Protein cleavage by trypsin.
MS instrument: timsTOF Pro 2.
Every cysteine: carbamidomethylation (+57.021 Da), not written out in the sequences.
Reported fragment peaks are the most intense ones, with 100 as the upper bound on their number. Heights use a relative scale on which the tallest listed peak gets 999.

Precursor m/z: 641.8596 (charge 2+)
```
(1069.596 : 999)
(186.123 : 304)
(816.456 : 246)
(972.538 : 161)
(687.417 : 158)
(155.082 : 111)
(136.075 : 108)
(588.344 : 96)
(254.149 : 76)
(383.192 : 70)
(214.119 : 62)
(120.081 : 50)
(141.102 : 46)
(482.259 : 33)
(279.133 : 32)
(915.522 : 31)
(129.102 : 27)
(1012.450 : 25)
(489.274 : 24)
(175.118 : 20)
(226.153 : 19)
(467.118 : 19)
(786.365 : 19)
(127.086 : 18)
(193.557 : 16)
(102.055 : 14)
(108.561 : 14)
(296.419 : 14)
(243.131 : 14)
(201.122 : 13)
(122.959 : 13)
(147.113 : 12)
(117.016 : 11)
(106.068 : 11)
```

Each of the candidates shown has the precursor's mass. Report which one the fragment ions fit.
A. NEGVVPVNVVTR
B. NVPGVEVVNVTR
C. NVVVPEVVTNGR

The peptide is NVPGVEVVNVTR (B). Counting the matched b and y ions gives 3 for A, 9 for B and 3 for C.

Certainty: very high, 99%
Annotated peaks:
175.118	y1
489.274	y4
588.344	y5
687.417	y6
816.456	y7
915.522	y8
972.538	y9
1069.596	y10
214.119	b2
186.123	a2
127.086	int(PG-CO)
155.082	int(PG)
201.122	int(VT)
254.149	int(VPG)
383.192	int(PGVE)
482.259	int(PGVEV)
102.055	immonium E